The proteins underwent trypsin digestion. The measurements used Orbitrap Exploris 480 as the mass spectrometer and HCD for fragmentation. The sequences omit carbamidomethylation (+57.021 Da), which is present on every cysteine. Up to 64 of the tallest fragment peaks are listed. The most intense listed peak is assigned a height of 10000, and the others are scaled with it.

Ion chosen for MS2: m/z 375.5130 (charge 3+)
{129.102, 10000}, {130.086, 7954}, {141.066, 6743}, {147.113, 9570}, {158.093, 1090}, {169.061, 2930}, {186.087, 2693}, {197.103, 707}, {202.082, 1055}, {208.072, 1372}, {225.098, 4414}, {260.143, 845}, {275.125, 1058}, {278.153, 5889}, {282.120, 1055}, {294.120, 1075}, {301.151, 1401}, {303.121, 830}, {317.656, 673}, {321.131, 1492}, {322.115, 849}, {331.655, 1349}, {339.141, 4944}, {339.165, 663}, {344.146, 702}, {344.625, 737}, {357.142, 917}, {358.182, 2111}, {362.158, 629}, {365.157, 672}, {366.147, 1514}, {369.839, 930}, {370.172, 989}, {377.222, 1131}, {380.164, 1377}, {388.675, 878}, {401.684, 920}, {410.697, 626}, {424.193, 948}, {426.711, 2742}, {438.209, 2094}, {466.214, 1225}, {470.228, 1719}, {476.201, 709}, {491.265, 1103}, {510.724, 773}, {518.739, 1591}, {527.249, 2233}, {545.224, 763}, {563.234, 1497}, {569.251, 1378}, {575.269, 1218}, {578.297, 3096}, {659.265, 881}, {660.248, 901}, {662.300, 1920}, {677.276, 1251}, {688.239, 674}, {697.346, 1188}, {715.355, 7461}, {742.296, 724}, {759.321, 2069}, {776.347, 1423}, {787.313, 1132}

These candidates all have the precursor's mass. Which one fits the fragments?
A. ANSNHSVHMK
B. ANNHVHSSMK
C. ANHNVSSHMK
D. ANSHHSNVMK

D; ANSHHSNVMK. Counting the matched b and y ions gives 7 for A, 6 for B, 6 for C and 12 for D.

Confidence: high
Annotated peaks:
  129.102 y1-H2O
  130.086 y1-NH3
  147.113 y1
  158.093 a2
  169.061 b2-NH3
  186.087 b2
  197.103 int(SH-CO)
  202.082 int(NS)
  225.098 int(SH)
  260.143 y2-H2O
  275.125 int(HH)
  278.153 y2
  301.151 int(SNV)
  321.131 int(NSH-H2O)
  339.141 int(NSH)
  344.146 int(SHH-H2O)
  358.182 y6 2+
  362.158 int(SHH)
  366.147 b7-NH3 2+
  369.839 parent-NH3 3+
  370.172 parent-NH3 3+ 13C
  377.222 y3
  424.193 b8 2+
  426.711 y7 2+
  438.209 int(HSNV)
  470.228 y8 2+
  476.201 int(NSHH)
  491.265 y4
  518.739 y9-NH3 2+
  527.249 y9 2+
  578.297 y5
  697.346 y6-H2O
  715.355 y6